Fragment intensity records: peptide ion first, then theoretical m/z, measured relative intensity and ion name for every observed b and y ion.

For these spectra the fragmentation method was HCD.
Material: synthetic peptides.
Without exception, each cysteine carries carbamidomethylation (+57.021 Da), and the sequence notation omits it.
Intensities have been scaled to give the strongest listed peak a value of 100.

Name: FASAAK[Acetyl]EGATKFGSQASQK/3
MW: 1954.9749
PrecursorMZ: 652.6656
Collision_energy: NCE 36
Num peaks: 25
147.113 56 y1
219.113 100 b2
275.171 10 y2
306.145 23 b3
362.203 44 y3
377.182 4 b4
433.241 22 y4
490.762 6 y9++
561.299 15 y5
605.315 34 y12++
648.331 18 y6
669.836 34 y13++
705.353 55 y7
754.889 47 y14++
790.407 54 y15++
825.926 26 y16++
852.421 92 y8
869.442 54 y17++
904.961 18 y18++
905.442 6 b18++
980.516 33 y9
1081.564 49 y10
1152.601 7 y11
1209.622 59 y12
1338.665 39 y13

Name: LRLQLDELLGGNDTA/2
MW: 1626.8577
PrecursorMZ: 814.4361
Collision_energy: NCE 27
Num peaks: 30
191.103 17 y2
270.192 5 b2
306.130 5 y3
383.277 3 b3
420.173 3 y4
434.748 2 b7++
477.194 5 y5
491.290 5 b8++
511.335 10 b4
534.215 27 y6
547.832 3 b9++
576.343 3 b10++
604.854 3 b11++
624.419 13 b5
647.299 18 y7
661.875 3 b12++
719.388 15 b13++
739.446 13 b6
760.384 5 y8
769.912 22 b14++
868.489 22 b7
889.426 2 y9
981.573 47 b8
1004.453 1 y10
1094.657 100 b9
1117.537 1 y11
1151.678 23 b10
1208.700 12 b11
1322.743 9 b12
1437.770 8 b13

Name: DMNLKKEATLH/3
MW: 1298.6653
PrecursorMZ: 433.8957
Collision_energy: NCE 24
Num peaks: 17
156.077 42 y1
247.075 12 b2
269.161 4 y2
349.695 8 y6++
361.118 8 b3
370.208 6 y3
413.743 12 y7++
430.221 6 b7++
441.246 12 y4
470.285 18 y8++
474.202 2 b4
527.306 100 y9++
570.288 10 y5
592.826 8 y10++
698.383 8 y6
730.392 2 b6
826.478 4 y7

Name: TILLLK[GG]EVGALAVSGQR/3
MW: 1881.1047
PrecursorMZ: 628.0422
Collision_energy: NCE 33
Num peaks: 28
175.119 9 y1
215.139 66 b2
273.653 2 y5++
328.223 36 b3
360.199 22 y3
365.714 2 y7++
441.307 15 b4
447.231 73 y4
546.299 74 y5
554.391 6 b5
617.337 100 y6
664.868 27 y12++
721.410 24 y13++
730.421 34 y7
777.952 8 y14++
796.529 3 b6
801.458 15 y8
834.494 16 y15++
858.479 72 y9
925.572 3 b7
957.548 35 y10
1024.640 2 b8
1081.662 1 b9
1086.590 39 y11
1152.699 8 b10
1328.728 6 y12
1336.820 2 b12
1441.812 2 y13

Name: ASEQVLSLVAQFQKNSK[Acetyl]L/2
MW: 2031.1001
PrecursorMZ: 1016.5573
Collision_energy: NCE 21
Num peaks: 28
302.207 28 y2
389.239 11 y3
503.282 10 y4
515.246 10 b5
628.330 17 b6
631.377 24 y5
715.362 8 b7
759.436 17 y6
822.441 14 b15++
828.446 17 b8
865.957 17 b16++
906.504 32 y7
927.515 37 b9
937.523 3 y16++
951.010 100 b17++
998.552 25 b10
1034.563 24 y8
1105.600 53 y9
1126.610 13 b11
1204.668 29 y10
1273.679 18 b12
1317.753 8 y11
1401.737 13 b13
1404.785 21 y12
1517.869 13 y13
1529.832 11 b14
1643.875 10 b15
1730.907 19 b16

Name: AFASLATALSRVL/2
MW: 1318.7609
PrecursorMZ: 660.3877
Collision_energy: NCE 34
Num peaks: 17
132.102 3 y1
219.113 63 b2
231.170 6 y2
290.150 21 b3
377.182 12 b4
387.271 9 y3
474.303 24 y4
490.266 5 b5
561.303 3 b6
587.388 29 y5
658.425 37 y6
759.472 75 y7
830.509 100 y8
943.594 26 y9
1030.625 35 y10
1089.605 7 b11
1101.663 29 y11

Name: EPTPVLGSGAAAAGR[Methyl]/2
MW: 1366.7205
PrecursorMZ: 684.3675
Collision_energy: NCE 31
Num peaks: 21
189.135 2 y1
227.103 3 b2
246.156 2 y2
317.193 3 y3
328.150 4 b3
388.230 4 y4
422.735 2 y10++
459.267 5 y5
520.796 32 y12++
524.271 2 b5
530.305 4 y6
571.320 6 y13++
587.326 16 y7
619.846 1 y14++
637.356 2 b6
674.358 20 y8
731.379 100 y9
844.464 74 y10
943.532 8 y11
1040.585 37 y12
1141.632 6 y13

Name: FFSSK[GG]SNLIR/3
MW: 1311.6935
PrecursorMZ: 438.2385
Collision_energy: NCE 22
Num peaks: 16
175.119 9 y1
288.203 18 y2
295.144 26 b2
301.685 2 y5++
356.177 2 b5++
382.176 4 b3
399.693 1 b6++
401.287 17 y3
422.754 14 y6++
466.270 14 y7++
509.786 100 y8++
515.330 14 y4
583.320 32 y9++
602.362 28 y5
711.346 1 b5
931.532 2 y7